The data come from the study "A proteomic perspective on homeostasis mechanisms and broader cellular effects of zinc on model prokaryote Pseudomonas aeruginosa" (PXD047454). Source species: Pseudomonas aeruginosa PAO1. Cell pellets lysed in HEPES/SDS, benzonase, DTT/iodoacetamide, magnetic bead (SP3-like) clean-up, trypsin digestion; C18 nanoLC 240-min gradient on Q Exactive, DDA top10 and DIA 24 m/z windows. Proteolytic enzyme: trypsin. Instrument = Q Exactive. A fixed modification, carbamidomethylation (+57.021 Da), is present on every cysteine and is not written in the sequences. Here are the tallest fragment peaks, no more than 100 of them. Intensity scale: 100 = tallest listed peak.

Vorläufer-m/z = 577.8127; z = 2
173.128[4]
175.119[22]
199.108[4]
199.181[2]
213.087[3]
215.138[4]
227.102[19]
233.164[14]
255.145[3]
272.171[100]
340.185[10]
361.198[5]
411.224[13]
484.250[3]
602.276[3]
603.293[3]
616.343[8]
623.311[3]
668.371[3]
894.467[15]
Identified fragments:
175.119,y1
272.171,y2
484.250,y4
668.371,y6
894.467,y8
255.145,y2-NH3
233.164,a2
199.108,int. PE-CO
213.087,int. PD
227.102,int. PE
340.185,int. LPE
411.224,int. PELA
Suggested sequence: FLPELAPDPR (confident)
Formula: C54H83N13O15
Monoisotopic mass: 1153.6132 Da
Mass error: -2.0 ppm
Bond coverage: 5 of 9
Protein: AAA+ ATPase domain-containing protein (PA0716, Q9I5L2)
Position in protein: 386-395
Neutral mass: 1153.611 Da